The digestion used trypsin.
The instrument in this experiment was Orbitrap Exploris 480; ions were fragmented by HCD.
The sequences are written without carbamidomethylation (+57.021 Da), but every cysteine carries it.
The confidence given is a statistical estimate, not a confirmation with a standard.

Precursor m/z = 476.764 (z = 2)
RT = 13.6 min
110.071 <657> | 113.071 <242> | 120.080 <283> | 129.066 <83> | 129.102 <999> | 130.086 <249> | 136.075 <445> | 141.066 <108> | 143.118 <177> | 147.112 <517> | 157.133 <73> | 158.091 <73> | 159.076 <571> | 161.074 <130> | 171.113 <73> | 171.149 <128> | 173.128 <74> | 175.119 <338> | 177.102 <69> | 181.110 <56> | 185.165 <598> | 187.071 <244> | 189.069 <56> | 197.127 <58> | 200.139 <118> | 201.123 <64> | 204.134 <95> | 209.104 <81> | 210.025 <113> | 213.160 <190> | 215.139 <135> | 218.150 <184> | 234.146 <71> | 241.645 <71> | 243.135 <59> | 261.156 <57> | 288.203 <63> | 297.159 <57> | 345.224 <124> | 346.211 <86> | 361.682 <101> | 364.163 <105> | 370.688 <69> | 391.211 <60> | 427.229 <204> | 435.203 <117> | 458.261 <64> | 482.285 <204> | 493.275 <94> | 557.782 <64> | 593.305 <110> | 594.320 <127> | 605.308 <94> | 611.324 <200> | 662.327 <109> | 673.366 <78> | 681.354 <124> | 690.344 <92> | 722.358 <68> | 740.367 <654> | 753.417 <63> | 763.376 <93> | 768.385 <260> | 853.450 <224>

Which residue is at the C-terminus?
R = arginine.

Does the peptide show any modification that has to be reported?
Modifications to report: none.

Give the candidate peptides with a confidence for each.
1. VLEEHGLR - 99%

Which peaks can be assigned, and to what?
110.071 = imm H | 740.367 = y_6 | 185.165 = a_2 | 175.119 = y_1 | 853.450 = y_7 | 427.229 = y_7++ | 482.285 = y_4 | 611.324 = y_5 | 213.160 = b_2 | 345.224 = y_3 | 361.682 = y_6-H2O++ | 158.091 = y_1-NH3 | 241.645 = y_4++ | 370.688 = y_6++ | 722.358 = y_6-H2O | 288.203 = y_2 | 297.159 = y_5-H2O++

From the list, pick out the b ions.
b2.

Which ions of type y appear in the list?
y1, y2, y3, y4, y5, y6 and y7.